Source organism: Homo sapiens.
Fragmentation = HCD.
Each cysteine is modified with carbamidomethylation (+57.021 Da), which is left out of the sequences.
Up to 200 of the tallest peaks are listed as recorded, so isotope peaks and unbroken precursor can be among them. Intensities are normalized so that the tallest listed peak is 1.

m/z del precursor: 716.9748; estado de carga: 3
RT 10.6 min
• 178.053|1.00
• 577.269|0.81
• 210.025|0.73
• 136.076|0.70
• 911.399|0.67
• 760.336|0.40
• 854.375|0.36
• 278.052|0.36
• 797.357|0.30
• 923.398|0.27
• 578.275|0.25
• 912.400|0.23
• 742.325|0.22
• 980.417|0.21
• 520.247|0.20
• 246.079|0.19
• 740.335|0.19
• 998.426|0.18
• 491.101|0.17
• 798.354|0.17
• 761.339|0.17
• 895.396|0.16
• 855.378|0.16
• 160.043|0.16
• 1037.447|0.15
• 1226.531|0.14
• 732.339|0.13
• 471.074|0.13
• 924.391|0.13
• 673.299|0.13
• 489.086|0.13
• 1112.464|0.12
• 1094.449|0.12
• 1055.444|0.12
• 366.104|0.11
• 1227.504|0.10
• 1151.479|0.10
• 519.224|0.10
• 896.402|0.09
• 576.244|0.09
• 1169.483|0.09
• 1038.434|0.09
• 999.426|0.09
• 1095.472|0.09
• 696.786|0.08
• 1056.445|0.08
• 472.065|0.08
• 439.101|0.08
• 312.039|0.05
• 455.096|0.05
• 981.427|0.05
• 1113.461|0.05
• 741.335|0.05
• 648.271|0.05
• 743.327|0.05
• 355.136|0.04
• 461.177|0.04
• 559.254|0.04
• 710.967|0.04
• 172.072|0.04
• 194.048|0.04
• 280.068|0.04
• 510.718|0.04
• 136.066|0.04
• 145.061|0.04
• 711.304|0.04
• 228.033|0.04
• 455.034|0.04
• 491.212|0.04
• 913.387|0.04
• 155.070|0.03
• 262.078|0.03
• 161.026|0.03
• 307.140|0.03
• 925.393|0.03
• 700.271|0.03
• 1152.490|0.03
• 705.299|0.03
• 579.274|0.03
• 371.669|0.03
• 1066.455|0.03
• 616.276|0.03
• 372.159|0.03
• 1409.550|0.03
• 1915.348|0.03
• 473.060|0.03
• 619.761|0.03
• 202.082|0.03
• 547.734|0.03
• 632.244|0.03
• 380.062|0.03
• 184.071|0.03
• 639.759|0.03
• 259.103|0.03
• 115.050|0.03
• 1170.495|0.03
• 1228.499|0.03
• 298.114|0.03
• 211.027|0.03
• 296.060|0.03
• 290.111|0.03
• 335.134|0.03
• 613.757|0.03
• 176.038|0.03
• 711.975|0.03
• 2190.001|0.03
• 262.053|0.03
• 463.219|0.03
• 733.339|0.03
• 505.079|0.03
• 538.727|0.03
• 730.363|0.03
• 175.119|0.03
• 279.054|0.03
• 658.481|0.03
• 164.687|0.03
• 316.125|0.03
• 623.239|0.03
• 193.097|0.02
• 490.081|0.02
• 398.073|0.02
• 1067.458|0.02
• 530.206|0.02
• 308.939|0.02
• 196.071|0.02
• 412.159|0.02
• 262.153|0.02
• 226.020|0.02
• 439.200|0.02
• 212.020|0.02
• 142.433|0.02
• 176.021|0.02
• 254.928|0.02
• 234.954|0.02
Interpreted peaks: 175.119 = y1+ +R | 577.269 = y7+ | 740.335 = y8+ +Y | 797.357 = y9+ +G | 854.375 = y10+ +G | 911.399 = y11+ +G | 998.426 = y12+ +S | 1055.444 = y13+ +G | 1112.464 = y14+ +G | 1169.483 = y15+ +G | 1226.531 = y16+ +G | 613.757 = y16++ | 145.061 = b2+ +SG | 202.082 = b3+ +G | 760.336 = b10+ | 923.398 = b11+ +Y | 980.417 = b12+ +G | 1037.447 = b13+ +G | 519.224 = b13++ | 1094.449 = b14+ +G | 547.734 = b14++ | 1151.479 = b15+ +G | 576.244 = b15++ | 619.761 = b16++ +S | 648.271 = b17++ +G | 705.299 = b19++ +GG | 559.254 = y7-H2O+ | 491.212 = y12-NH3++ | 1038.434 = y13-NH3+ | 184.071 = b3-H2O+ | 742.325 = b10-H2O+ | 371.669 = b10-H2O++ | 372.159 = b10-NH3++ | 510.718 = b13-NH3++ | 538.727 = b14-H2O++ | 639.759 = b17-NH3++ | 696.786 = b19-NH3++ | 732.339 = a10+ | 895.396 = a11+ | 710.967 = parent-H2O+++ | 115.050 = internal-GG | 172.072 = internal-GGG | 259.103 = internal-GSGG | 335.134 = internal-GGGY | 136.076 = immonium Y | 578.275 = y7+ M+1 | 579.274 = y7+ M+2 | 711.304 = parent-H2O+++ M+1 | 733.339 = a10+ M+1 | 741.335 = y8+ M+1 | 743.327 = b10-H2O+ M+1 | 761.339 = b10+ M+1 | 798.354 = y9+ M+1 | 855.378 = y10+ M+1 | 896.402 = a11+ M+1 | 912.400 = y11+ M+1 | 981.427 = b12+ M+1 | 999.426 = y12+ M+1 | 1056.445 = y13+ M+1 | 1113.461 = y14+ M+1 | 1152.490 = b15+ M+1 | 1170.495 = y15+ M+1
Peptide: SGGRSGSGGGYGGGGSGGGYSGGSGGR (45%) or SGGRSGSGGGYGGGSGGGGYSGGSGGR (30%) or something else (25%)
Measured neutral mass: 2147.903 Da